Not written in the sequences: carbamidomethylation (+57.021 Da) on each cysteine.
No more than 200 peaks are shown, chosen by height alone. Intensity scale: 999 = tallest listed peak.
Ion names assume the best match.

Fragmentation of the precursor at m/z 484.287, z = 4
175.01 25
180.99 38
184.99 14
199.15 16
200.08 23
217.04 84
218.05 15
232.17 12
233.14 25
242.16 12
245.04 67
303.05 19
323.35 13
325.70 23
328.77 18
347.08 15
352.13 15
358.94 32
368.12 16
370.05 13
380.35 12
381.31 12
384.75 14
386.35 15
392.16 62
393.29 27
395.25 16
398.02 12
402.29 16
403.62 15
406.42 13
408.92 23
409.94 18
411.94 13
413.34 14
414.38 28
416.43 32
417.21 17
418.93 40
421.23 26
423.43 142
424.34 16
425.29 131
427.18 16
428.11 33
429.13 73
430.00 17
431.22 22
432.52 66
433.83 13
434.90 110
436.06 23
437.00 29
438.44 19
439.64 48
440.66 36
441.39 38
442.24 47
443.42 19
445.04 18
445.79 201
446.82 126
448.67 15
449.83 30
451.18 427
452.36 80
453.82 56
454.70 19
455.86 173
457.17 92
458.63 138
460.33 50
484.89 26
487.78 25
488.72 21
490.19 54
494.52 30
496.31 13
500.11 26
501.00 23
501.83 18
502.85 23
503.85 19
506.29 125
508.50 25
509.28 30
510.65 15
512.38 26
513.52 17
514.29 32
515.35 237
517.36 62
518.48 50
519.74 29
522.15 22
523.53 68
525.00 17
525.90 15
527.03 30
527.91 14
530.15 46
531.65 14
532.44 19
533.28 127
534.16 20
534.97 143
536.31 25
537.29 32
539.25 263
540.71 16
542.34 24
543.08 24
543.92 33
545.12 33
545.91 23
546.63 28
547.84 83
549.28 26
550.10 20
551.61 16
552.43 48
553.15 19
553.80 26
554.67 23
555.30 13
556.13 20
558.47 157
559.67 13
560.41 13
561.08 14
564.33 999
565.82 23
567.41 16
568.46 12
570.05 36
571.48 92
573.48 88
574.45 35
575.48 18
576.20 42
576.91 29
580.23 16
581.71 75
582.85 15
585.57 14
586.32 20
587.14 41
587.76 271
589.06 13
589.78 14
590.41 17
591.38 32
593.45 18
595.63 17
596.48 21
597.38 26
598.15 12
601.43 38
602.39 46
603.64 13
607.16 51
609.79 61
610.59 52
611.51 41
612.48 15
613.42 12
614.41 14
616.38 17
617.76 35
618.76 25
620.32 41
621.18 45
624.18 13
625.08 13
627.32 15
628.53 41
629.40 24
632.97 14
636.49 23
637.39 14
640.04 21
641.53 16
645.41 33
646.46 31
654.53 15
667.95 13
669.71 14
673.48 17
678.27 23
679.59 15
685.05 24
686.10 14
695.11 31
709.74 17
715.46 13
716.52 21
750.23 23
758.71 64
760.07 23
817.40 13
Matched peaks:
517.36  y5
716.52  y7
458.63  y9^2
573.48  y11^2
434.90  y12^3
515.35  y14^3
564.33  y15^3
245.04  b2
392.16  b3
217.04  a2
Suggested sequence: DEFIKRMVAKAKTLKVG (prob. 0.99)
Calculated mass: 1933.1183 Da | Intensity explained: 21% | From protein: Putative aldehyde dehydrogenase-like protein C9E9.09c (SPAC9E9.09c, O14293) | Residues: 318-334 | Taxon: Schizosaccharomyces pombe | Neutral mass: 1933.119 Da | Stretches of unproven order: D1-E2, I4-K5, M7-V8, A9-K10, A11-K12, T13-G17

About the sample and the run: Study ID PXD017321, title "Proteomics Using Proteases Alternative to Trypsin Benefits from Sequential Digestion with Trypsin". The sample under study is from Schizosaccharomyces pombe OY26. Conditions of this sample: strain: oy26; material: whole cell lysate; extract: in-gel digest with AspN. The proteins were cleaved with Asp-N. Acquired on LTQ Orbitrap Elite with CID. Low-resolution MS/MS; allow 0.5 m/z on fragment masses.